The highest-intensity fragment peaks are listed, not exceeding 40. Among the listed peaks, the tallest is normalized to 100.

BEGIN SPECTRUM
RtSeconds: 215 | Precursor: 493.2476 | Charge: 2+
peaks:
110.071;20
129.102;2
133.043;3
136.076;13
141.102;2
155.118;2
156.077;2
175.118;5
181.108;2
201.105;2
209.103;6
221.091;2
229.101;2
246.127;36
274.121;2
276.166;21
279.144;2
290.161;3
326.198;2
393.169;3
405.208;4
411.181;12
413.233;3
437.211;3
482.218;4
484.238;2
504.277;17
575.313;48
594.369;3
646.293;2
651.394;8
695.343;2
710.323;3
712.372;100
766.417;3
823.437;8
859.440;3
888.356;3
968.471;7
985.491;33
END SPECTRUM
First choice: C[+57.0215]IHAVETR
Match confidence: confident
Monoisotopic mass: 984.4811 Da; Mass error: -0.5 ppm; Matched intensity: 82%; Cleavages seen: 7 of 7; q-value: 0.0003; Observed mass: 984.481 Da; Residues whose order the peaks leave open: none
Annotation: {"y1 +R": 175.118, "y2 +T": 276.166, "y3 +E": 405.208, "y4 +V": 504.277, "y5 +A": 575.313, "y6 +H": 712.372, "y7^2 +I": 413.233, "b2 +C[+57.0215]I": 274.121, "b3 +H": 411.181, "b4 +A": 482.218, "b6 +VE": 710.323, "y6-NH3": 695.343, "b3-H2O": 393.169, "a1": 133.043, "a2": 246.127, "parent-H2O^2": 484.238, "parent": 985.491, "internal HA-CO": 181.108, "internal HA": 209.103, "internal HAVE": 437.211, "immonium H": 110.071}

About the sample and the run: Digestion protease: trypsin. Acquisition was done on Orbitrap Fusion Lumos.